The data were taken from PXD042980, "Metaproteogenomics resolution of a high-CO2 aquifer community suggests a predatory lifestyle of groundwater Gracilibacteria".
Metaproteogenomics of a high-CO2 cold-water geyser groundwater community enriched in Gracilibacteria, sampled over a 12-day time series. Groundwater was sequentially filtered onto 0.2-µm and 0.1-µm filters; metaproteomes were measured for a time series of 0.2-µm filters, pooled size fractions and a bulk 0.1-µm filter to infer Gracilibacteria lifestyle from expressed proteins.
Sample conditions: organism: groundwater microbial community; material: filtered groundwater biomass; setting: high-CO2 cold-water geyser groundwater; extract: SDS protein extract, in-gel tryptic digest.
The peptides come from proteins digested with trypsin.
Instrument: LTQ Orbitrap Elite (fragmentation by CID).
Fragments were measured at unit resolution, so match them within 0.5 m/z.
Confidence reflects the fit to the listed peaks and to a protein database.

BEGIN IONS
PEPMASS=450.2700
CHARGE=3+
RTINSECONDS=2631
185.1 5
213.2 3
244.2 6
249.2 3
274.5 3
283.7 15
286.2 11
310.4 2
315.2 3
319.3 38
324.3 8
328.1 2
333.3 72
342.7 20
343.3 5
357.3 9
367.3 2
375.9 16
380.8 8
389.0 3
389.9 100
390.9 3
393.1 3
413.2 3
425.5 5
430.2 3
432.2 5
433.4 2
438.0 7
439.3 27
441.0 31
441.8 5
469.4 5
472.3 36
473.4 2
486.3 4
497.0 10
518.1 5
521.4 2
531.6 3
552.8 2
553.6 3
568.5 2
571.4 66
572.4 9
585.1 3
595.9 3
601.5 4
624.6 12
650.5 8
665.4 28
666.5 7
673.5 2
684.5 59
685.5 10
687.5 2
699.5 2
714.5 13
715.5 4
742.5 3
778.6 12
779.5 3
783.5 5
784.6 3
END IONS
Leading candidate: TGRPGPVVIDLPK, 50%; alternatively something unlisted, 50%
Neutral mass: 1347.788 Da
Interpreted peaks: [(244.2, "y2"), (283.7, "b6++"), (315.2, "b3"), (324.3, "b7-H2O++"), (333.3, "b7++"), (342.7, "y6++"), (357.3, "y3"), (439.3, "b9++"), (441.0, "y8++"), (472.3, "y4"), (473.4, "y4 isotope"), (497.0, "b10++"), (595.9, "y11++"), (624.6, "y12++"), (665.4, "b7"), (666.5, "b7 isotope"), (684.5, "y6"), (685.5, "y6 isotope"), (783.5, "y7"), (784.6, "y7 isotope")]